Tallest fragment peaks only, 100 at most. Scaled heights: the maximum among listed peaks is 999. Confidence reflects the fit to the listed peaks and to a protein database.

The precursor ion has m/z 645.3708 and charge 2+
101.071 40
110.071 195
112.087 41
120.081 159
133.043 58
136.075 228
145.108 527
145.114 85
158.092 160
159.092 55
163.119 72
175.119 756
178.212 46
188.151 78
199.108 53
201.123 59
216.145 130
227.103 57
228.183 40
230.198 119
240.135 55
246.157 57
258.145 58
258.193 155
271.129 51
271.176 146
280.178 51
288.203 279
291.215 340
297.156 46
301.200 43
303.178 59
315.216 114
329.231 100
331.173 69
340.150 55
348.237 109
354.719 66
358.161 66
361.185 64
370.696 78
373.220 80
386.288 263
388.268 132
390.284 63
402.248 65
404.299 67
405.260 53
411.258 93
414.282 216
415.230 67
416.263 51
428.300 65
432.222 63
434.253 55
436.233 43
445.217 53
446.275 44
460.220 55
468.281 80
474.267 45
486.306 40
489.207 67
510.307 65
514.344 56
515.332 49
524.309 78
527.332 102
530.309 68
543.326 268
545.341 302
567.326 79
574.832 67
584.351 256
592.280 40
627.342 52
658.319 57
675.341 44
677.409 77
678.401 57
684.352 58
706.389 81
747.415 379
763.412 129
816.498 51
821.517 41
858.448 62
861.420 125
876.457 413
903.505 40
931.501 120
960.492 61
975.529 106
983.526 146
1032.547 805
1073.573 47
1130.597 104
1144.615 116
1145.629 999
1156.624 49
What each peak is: 112.087: Imm-R-NH3; 136.075: Imm-Y; 145.108: cleaved tag; 158.092: y1-NH3; 175.119: y1; 230.198: a1; 240.135: internal PAA; 258.193: b1; 271.176: y2-NH3; 288.203: y2; 297.156: internal GPAA; 315.216: b2; 386.288: a3; 414.282: b3; 510.307: y5-NH3; 515.332: a4; 527.332: y5; 543.326: b4; 567.326: y6-NH3; 584.351: y6; 706.389: b5; 747.415: y7; 763.412: b6; 858.448: y8-H2O; 876.457: y8; 903.505: a8; 931.501: b8; 975.529: y9; 1032.547: y10
Call: [+144.1021]-LGVEYGPAAIR - 0.99
Mods: an iTRAQ 4-plex tag on the N-terminus
Molecular formula: C56[13C]3H96N15[15N]O16
Calculated monoisotopic mass: 1288.7261 Da
Share of listed intensity explained: 49%
Bond coverage: 9 of 10
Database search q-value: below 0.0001
From protein: Arginase-2, mitochondrial (Arg2, O08691)
Neutral mass: 1288.727 Da

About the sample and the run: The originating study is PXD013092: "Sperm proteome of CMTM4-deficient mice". Taxonomy: Mus musculus. Experimental condition: material: sperm; itraq mix: Cmtm4 knockout and wild type. Protein digestion was performed with trypsin. Instrument | Q Exactive.